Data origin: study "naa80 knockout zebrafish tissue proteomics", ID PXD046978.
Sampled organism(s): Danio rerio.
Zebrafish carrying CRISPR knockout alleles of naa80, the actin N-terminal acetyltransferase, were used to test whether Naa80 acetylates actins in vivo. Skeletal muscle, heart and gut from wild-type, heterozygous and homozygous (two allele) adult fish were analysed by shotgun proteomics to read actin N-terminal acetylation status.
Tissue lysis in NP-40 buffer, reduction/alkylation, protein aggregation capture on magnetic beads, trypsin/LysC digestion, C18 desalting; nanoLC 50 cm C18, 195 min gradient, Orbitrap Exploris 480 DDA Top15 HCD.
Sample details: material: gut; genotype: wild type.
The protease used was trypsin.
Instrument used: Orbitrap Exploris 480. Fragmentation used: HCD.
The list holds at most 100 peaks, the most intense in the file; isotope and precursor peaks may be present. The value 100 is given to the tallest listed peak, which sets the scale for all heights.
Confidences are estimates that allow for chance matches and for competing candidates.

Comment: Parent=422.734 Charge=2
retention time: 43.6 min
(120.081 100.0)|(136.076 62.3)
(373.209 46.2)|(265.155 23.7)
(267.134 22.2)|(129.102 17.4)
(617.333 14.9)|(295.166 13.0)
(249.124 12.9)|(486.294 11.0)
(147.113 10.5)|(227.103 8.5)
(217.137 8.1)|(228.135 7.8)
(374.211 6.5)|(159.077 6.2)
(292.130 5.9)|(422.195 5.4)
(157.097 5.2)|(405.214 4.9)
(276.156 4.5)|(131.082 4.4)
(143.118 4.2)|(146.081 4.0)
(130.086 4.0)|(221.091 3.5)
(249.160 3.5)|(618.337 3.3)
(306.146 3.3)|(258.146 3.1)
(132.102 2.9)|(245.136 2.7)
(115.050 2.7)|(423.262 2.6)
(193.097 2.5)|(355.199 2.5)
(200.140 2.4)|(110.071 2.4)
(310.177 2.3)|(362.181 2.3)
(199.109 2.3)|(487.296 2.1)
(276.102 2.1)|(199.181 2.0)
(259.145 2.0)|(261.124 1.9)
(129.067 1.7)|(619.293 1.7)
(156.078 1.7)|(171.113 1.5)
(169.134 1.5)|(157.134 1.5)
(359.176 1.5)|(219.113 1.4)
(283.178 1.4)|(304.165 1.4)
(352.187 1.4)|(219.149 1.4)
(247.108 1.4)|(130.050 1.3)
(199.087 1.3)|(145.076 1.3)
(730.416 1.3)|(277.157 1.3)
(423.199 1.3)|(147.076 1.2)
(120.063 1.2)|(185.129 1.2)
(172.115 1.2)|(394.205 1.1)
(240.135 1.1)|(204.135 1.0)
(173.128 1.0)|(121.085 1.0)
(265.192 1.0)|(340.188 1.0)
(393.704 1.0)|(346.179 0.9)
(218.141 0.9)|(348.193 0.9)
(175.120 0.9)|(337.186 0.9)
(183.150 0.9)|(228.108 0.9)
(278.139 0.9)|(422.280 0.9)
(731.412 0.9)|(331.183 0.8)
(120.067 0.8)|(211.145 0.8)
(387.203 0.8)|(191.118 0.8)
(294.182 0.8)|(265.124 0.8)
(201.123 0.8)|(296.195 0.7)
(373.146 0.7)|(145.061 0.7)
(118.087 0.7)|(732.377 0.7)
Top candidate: GGIMIPEK (99%)
Mods: none
Theoretical neutral mass: 843.4524 Da
Share of listed intensity explained: 27%
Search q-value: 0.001
Species: Danio rerio
Residues the ladder does not order: none
Labelled peaks:
115.050 b2
129.102 y1-H2O
130.086 y1-NH3
147.113 y1
200.140 a3
228.135 b3
258.146 y2-H2O
276.156 y2
277.157 y2 M+1
331.183 a4
340.188 IPE internal
355.199 y3-H2O
359.176 b4
373.209 y3
374.211 y3 M+1
486.294 y4
487.296 y4 M+1
617.333 y5
618.337 y5 M+1
730.416 y6